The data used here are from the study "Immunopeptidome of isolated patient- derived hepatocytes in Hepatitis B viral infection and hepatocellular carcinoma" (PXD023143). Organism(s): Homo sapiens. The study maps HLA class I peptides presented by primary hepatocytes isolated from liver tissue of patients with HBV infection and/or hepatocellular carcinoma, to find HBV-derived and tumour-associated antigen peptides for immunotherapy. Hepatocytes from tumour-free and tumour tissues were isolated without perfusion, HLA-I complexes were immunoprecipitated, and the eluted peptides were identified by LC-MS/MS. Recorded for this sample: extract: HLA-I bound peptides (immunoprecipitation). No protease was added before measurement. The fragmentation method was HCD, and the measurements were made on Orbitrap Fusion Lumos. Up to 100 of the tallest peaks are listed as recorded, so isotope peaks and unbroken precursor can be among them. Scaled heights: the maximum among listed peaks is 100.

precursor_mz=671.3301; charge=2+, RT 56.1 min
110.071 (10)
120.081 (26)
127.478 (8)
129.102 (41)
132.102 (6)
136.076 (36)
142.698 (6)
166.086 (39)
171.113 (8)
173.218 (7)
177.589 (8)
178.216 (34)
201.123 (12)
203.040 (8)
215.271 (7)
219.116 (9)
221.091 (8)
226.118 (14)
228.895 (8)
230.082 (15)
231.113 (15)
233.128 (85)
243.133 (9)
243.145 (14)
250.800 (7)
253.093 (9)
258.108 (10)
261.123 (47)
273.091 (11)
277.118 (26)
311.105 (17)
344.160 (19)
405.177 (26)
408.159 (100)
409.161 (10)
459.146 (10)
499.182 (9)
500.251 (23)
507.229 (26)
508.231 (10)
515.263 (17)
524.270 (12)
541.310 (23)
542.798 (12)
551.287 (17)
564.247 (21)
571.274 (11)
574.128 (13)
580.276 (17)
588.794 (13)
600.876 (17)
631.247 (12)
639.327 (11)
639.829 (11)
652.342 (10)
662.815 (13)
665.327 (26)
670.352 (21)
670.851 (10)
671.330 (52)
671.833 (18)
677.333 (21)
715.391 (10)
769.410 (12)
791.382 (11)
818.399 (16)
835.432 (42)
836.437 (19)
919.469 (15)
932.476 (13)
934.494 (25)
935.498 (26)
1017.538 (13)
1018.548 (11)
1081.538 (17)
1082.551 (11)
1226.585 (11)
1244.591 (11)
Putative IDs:
1. PYM[Oxidation]VGINKQEF (confidence 99%)
Monoisotopic mass: 1340.6435 Da; Intensity explained: 70%; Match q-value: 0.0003; Protein match: Liver carboxylesterase 1 (CES1, P23141); Protein positions: 345-355; Organism: Homo sapiens; Observed mass: 1340.646 Da; Residues the ladder does not order: none
Fragment matches:
166.086: y1
551.287: y4
665.327: y5
835.432: y7
934.494: y8
1081.538: y9
1244.591: y10
261.123: b2
408.159: b3
507.229: b4
564.247: b5
677.333: b6
791.382: b7
919.469: b8
524.270: b9 2+
588.794: b10 2+
277.118: y2-H2O
405.177: y3-H2O
818.399: y7-NH3
1017.538: y9-CH4SO
1226.585: y10-H2O
344.160: b3-CH4SO
500.251: b5-CH4SO
515.263: b9-H2O 2+
580.276: b10-NH3 2+
233.128: a2
639.327: precursor-CH4SO 2+
662.815: precursor-NH3 2+
671.330: precursor 2+
171.113: internal GI
243.145: internal NK
258.108: internal QE
311.105: internal YM[Oxidation]
120.081: imm. F
136.076: imm. Y
409.161: b3 M+1
508.231: b4 M+1
639.829: precursor-CH4SO 2+ M+1
671.833: precursor 2+ M+1
836.437: y7 M+1
935.498: y8 M+1
1018.548: y9-CH4SO M+1
1082.551: y9 M+1